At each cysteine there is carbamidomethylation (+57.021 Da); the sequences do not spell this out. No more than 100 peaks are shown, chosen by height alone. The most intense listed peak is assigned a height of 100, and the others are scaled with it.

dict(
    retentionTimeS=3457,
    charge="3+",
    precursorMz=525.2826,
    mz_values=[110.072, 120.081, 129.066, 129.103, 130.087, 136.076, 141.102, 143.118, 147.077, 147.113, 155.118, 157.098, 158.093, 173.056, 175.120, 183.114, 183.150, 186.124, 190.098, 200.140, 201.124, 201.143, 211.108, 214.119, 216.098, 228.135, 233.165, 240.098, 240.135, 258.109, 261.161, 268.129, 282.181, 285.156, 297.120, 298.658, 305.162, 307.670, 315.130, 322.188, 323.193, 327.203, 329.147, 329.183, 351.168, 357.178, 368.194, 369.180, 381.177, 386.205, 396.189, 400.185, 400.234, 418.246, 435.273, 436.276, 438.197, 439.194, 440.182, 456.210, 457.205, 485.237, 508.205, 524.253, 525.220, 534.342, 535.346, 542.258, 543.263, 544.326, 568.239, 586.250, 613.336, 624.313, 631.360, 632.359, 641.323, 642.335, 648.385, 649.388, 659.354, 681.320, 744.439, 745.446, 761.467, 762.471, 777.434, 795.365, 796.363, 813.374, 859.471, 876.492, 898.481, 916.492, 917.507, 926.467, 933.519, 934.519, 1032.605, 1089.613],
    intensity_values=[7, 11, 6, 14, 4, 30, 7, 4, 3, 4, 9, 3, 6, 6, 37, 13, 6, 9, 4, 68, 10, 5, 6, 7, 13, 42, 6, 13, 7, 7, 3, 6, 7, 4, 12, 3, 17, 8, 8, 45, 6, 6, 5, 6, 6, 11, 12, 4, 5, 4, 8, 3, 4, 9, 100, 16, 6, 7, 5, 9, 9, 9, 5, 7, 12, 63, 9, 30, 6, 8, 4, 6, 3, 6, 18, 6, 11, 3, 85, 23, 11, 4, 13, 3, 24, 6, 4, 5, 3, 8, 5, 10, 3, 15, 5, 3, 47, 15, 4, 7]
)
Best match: NIEQGVGDLNVLFR [99%]
Mods: none
Calculated monoisotopic mass: 1572.8260 Da
Precursor mass error: -0.0 ppm
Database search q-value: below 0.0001
Protein's organism: Gibberella zeae
Precursor neutral mass: 1572.826 Da
Stretches of unproven order: N1-I2
Marked peaks:
  175.12 y1
  322.19 y2
  435.27 y3
  534.34 y4
  648.39 y5
  761.47 y6
  876.49 y7
  933.52 y8
  1089.61 y10
  228.14 b2
  357.18 b3
  485.24 b4
  542.26 b5
  641.32 b6
  813.37 b8
  926.47 b9
  158.09 y1-NH3
  305.16 y2-NH3
  418.25 y3-NH3
  631.36 y5-NH3
  744.44 y6-NH3
  859.47 y7-NH3
  916.49 y8-NH3
  211.11 b2-NH3
  681.32 b7-NH3
  795.37 b8-H2O
  200.14 a2
  329.18 a3
  613.34 a6
  129.10 internal GV-CO
  157.10 internal GV
  173.06 internal GD
  186.12 internal NV-CO
  214.12 internal NV
  233.17 internal LF-CO
  240.10 internal EQ-H2O
  258.11 internal EQ
  261.16 internal LF
  285.16 internal QGV
  297.12 internal EQG-H2O
  315.13 internal EQG
  327.20 internal LNV
  329.15 internal GVGD
  400.19 internal GDLN
  120.08 imm F
  201.14 a2 M+1
  323.19 y2 M+1
  436.28 y3 M+1
  535.35 y4 M+1
  543.26 b5 M+1
  632.36 y5-NH3 M+1
  649.39 y5 M+1
  745.45 y6-NH3 M+1
  762.47 y6 M+1
  796.36 b8-H2O M+1
  934.52 y8 M+1

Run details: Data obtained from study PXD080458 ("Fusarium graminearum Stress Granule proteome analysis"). Organism(s): Fusarium graminearum. The proteins underwent trypsin digestion. For these measurements the instrument was Q Exactive.